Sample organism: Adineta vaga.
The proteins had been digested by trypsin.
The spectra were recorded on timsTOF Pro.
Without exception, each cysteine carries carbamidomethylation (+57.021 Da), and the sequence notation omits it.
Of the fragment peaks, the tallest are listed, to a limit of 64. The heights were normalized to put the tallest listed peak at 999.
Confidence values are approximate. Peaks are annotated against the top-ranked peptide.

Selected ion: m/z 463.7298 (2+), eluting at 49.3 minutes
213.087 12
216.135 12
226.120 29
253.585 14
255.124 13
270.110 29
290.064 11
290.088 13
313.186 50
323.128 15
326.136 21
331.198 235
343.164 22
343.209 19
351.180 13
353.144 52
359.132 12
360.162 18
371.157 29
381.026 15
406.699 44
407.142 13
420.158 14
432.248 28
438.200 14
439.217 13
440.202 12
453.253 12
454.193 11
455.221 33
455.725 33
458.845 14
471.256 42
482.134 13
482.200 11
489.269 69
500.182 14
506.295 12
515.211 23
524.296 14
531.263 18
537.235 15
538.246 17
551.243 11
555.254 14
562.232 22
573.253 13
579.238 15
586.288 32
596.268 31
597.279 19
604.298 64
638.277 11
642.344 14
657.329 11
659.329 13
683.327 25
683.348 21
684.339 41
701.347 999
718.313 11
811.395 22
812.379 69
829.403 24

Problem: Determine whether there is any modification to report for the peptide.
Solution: No modifications to list.

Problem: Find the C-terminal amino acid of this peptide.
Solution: Residue: lysine (K).

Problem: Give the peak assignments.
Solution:
213.087  int. PD
216.135  y2-18
226.120  b2
270.110  int. PDG
313.186  y3-18
331.198  y3
343.164  int. GTPS
351.180  y7^2+
371.157  int. PDGT
406.699  y8-17^2+
432.248  y4
438.200  b4
455.221  precursor-17^2+
455.725  precursor-17^2+ iso1
471.256  y5-18
489.269  y5
579.238  b6-17
586.288  y6-18
596.268  b6
604.298  y6
683.327  y7-18
701.347  y7
811.395  y8-18
812.379  y8-17
829.403  y8

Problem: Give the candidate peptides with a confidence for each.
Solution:
1) PQPDGTPSK, secure